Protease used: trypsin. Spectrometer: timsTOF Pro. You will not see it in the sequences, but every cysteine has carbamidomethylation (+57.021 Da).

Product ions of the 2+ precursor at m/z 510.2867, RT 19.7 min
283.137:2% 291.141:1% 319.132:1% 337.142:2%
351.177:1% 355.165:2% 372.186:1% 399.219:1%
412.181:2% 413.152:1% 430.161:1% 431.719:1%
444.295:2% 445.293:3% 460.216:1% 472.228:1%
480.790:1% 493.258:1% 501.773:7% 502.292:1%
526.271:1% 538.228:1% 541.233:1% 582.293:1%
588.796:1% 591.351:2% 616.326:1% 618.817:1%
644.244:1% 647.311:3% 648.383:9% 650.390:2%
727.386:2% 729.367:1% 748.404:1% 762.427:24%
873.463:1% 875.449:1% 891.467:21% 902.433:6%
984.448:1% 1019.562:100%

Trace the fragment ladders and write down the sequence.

The uncharged mass of the precursor at m/z 510.2867 (2+) is 1018.559 Da.

Take water plus a proton (19.018) as the start and read the y series from the C-terminus:
y? 444.295: +425.277 = a stretch that the mass alone does not identify
y? 591.351: +147.056 = F
y? 648.383: +57.032 = G
y? 762.427: +114.044 = N
y? 891.467: +129.040 = E
MH+ exceeds the last y ion by 128.10, corresponding to K

b series, N-terminal end first, starting from the mass of a proton (1.007):
b? 372.186: +371.179 = a stretch that the mass alone does not identify
b? 647.311: +275.125 = a gap that fits F + Q, or K + M(+15.99) (order open)
(MH+ - H2O) less the final b ion: 354.24 = a stretch that the mass alone does not identify

Given the precursor mass, the b ion at 647.311 and the y ion at 444.295 break bonds that are 71.03 apart: A

Reading, N- to C-terminus: KENGFA[354.24 Da] (unresolved stretches are given as masses).

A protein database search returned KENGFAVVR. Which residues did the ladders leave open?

354.24: VVR, 354.238 by calculation
Whole peptide: calculated 1018.556 Da, measured 1018.559.

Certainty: confident
Matched peaks:
y(4): 444.295
y(5): 591.351
y(6): 648.383
y(7): 762.427
y(8): 891.467
b(3): 372.186
b(6): 647.311
y(8)-H2O: 873.463
b(3)-NH3: 355.165
b(4)-NH3: 412.181
b(7)-NH3: 729.367
parent-NH3++: 501.773
parent: 1019.562